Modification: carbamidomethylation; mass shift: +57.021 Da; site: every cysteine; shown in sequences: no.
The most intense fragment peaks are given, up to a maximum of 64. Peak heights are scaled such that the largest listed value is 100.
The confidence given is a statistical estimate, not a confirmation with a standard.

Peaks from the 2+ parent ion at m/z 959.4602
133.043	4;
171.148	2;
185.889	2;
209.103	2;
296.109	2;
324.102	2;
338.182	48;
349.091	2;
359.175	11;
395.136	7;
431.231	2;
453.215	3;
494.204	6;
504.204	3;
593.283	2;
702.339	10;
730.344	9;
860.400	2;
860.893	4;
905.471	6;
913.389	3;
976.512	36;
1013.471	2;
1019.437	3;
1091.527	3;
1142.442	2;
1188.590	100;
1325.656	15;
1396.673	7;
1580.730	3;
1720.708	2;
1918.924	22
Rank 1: VVCYAHPDAPLIEDYR (confidence 99%)
Modifications: only the fixed ones
Molecular formula: C86H128N22O26S
Intensity explained: 87%
Measured neutral mass: 1916.906 Da
Residues the ladder does not order: P10-E13, Y15-R16
Peak labels:
m/z 133.043: Imm-C(cam)
m/z 171.148: a2
m/z 209.103: int AH
m/z 296.109: int CY-CO
m/z 324.102: int CY
m/z 338.182: y2
m/z 359.175: b3
m/z 395.136: int CYA
m/z 453.215: y3
m/z 494.204: int VCYA
m/z 593.283: b5
m/z 702.339: a6
m/z 730.344: b6
m/z 860.400: y14^2
m/z 860.893: y14^2+i
m/z 905.471: y7
m/z 976.512: y8
m/z 1091.527: y9
m/z 1188.590: y10
m/z 1325.656: y11
m/z 1396.673: y12
m/z 1580.730: b14

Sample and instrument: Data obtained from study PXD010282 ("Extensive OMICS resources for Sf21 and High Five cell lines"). Species listed for the study: Spodoptera frugiperda and Trichoplusia ni. Recorded for this sample: strain: High Five; material: cells; extract: tryptic peptides, high pH reversed-phase prefractionated; method: MaxQuant Andromeda peak list, HCD FTMS. The peptides come from proteins digested with trypsin. Fragment peaks have been charge-reduced to 1+ wherever their charge could be determined.